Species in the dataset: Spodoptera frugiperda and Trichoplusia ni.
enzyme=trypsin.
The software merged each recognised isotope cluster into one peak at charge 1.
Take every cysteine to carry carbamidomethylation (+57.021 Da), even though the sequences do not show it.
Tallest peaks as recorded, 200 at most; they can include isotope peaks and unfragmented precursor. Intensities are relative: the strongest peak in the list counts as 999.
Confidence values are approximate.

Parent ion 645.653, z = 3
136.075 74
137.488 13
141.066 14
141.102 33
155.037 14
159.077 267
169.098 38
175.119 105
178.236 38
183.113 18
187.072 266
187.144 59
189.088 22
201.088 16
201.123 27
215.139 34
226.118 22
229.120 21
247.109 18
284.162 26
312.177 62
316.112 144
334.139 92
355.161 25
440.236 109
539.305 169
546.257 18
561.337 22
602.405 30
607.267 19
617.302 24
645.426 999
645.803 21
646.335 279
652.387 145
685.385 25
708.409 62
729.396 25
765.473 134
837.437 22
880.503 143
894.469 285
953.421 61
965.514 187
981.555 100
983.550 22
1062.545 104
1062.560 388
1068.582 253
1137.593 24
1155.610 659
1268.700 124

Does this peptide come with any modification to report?
Nope.

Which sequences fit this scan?
DAEYSTISSTDLIVQHR
Confidence in the match: 0.99
Could also be: none in contention

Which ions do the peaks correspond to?
Imm-Y at 136.075; a2 at 159.077; y1 at 175.119; internal IS-H2O at 183.113; b2 at 187.072; internal TI-CO at 187.144; internal ST at 189.088; internal AE at 201.088; internal IS at 201.123; internal TI at 215.139; internal DL at 229.120; y2 at 312.177; b3 at 316.112; y3 at 440.236; y4 at 539.305; y5 at 652.387; y12²⁺ at 685.385; y6 at 765.473; y7 at 880.503; y8 at 981.555; y9 at 1068.582; y10-H2O at 1137.593; y10 at 1155.610; y11 at 1268.700

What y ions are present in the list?
y1, y2, y3, y4, y5, y6, y7, y8, y9, y10, y11 and y12.

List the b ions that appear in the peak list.
b2 and b3.